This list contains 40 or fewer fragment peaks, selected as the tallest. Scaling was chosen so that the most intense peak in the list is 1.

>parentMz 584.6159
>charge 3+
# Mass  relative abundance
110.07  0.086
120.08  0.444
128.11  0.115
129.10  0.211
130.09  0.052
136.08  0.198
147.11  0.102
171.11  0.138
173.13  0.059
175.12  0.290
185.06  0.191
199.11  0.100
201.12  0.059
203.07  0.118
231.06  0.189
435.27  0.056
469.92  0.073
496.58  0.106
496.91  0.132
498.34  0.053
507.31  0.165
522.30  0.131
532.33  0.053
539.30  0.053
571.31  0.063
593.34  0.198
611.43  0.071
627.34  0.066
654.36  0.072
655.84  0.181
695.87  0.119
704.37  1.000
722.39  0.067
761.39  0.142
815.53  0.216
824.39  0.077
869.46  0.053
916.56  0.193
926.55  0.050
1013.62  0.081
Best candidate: DDNPGLRDFEASFIR (99%)
Modified residues: none | Molecular formula: C76H114N22O26 | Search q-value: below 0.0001 | Observed mass: 1750.826 Da | Residues whose order the peaks leave open: L6-D8, F13-I14
Peak assignments: y12 2+ (704.37); imm(F) (120.08); y1 (175.12); y5 (593.34); b2 (231.06); y11 2+ (655.84); y13 2+ (761.39); int. GL (171.11); y4 (522.30); a2 (203.07); y12 3+ (469.92); y6 (722.39); y10 2+ (627.34); y3 (435.27); y7 (869.46)

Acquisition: The sample was obtained from Homo sapiens. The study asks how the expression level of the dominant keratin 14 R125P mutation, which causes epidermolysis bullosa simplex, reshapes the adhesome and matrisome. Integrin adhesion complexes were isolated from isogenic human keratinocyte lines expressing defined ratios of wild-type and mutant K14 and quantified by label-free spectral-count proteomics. The sample: material: integrin adhesion complexes from keratinocytes; time: 72 h culture; extract: DTBP-crosslinked integrin adhesion complex isolation, in-gel trypsin digestion. The protein sample was treated with trypsin for digestion. Spectra were acquired on Q Exactive HF.